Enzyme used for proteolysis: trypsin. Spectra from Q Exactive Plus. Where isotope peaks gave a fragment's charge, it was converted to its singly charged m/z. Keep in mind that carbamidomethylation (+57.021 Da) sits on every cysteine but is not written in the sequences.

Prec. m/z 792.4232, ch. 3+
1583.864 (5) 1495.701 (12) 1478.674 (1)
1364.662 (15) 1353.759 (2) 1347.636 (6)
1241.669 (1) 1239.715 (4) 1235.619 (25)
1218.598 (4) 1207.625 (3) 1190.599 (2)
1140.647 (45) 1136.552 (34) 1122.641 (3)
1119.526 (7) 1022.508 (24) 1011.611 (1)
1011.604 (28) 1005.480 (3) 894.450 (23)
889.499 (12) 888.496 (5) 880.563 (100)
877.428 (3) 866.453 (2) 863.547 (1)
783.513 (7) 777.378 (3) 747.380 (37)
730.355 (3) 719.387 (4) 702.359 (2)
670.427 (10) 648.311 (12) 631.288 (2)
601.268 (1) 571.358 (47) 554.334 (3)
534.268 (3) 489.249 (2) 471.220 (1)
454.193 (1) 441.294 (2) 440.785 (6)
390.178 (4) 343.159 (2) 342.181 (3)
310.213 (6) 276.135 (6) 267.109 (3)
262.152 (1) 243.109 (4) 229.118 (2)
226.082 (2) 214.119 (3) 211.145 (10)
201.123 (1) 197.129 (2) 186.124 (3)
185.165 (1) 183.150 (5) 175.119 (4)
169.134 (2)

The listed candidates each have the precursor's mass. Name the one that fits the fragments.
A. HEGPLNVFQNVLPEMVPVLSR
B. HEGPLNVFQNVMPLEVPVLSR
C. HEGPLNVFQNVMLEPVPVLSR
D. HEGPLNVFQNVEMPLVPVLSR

The answer is D, HEGPLNVFQNVEMPLVPVLSR.

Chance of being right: 0.99
Explained peaks: y8 at 880.563, y5 at 571.358, y10 at 1140.647, b7 at 747.380, b10 at 1136.552, y9 at 1011.604, b11 at 1235.619, b9 at 1022.508, b8 at 894.450, b12 at 1364.662, b6 at 648.311, b13 at 1495.701, y6 at 670.427, PL internal at 211.145, b10-NH3 at 1119.526, y7 at 783.513, b12-NH3 at 1347.636, y8^2 at 440.785, PLV internal at 310.213, FQ internal at 276.135, PL-CO internal at 183.150, a7 at 719.387, b11-NH3 at 1218.598, y11 at 1239.715, y1 at 175.119, FQN internal at 390.178, QN internal at 243.109, b5 at 534.268, b9-NH3 at 1005.480, y10-H2O at 1122.641, b7-NH3 at 730.355, y5-NH3 at 554.334, a11 at 1207.625, NV-CO internal at 186.124, b2 at 267.109, NV internal at 214.119, QNV internal at 342.181, b8-NH3 at 877.428, a8 at 866.453, NVFQ internal at 489.249, y12 at 1353.759, VE internal at 229.118, b6-NH3 at 631.288, VP internal at 197.129, VP-CO internal at 169.134, QNVE internal at 471.220, LS internal at 201.123, y2 at 262.152, b13-NH3 at 1478.674